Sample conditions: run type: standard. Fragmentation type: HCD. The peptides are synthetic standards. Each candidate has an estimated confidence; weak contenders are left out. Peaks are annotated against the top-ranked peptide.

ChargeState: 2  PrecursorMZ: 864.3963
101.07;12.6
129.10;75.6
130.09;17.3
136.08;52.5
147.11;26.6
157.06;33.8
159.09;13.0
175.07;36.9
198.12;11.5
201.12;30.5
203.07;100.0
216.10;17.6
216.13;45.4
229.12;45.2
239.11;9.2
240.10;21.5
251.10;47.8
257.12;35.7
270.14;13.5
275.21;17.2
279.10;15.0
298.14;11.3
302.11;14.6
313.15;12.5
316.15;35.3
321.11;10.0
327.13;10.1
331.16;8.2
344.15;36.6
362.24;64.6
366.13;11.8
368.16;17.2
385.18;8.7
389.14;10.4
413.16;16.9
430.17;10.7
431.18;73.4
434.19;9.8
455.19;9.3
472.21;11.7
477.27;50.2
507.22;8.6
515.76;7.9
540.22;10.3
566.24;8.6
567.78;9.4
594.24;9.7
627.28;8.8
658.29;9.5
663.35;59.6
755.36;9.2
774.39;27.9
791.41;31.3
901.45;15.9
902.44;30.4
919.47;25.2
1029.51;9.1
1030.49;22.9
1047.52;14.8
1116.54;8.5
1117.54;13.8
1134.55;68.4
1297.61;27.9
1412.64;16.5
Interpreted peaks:
imm. Q: 101.07
y1-H2O: 129.10
y1-NH3: 130.09
imm. Y: 136.08
y1: 147.11
imm. W: 159.09
a2: 175.07
internal SK-H2O: 198.12
internal DL-CO: 201.12
b2: 203.07
internal SQ: 216.10
internal SK: 216.13
internal DL: 229.12
internal YS: 251.10
internal QQ: 257.12
y2: 275.21
internal DY: 279.10
b3-H2O: 298.14
internal WD: 302.11
internal DSK-H2O: 313.15
b3: 316.15
internal DSK: 331.16
y3: 362.24
internal DYS: 366.13
internal WDS: 389.14
b4-H2O: 413.16
internal QWD: 430.17
b4: 431.18
internal SQQQ: 472.21
y4: 477.27
internal YSQQ: 507.22
y8-NH3++: 515.76
a5: 566.24
y9++: 567.78
b5: 594.24
y5: 663.35
y6-NH3: 774.39
y6: 791.41
y7-H2O: 901.45
y7-NH3: 902.44
y7: 919.47
y8-H2O: 1029.51
y8-NH3: 1030.49
y8: 1047.52
y9-H2O: 1116.54
y9-NH3: 1117.54
y9: 1134.55
y10: 1297.61
y11: 1412.64
Candidates, best first: {"SDLDYSQQQWDSKK": 0.99}
Mods: none
Formula: C74H110N20O28
Theoretical neutral mass: 1726.7798 Da
Precursor error: -1.0 ppm
Share of listed intensity explained: 86%
Measured neutral mass: 1726.778 Da
Residues the ladder does not order: S1-D2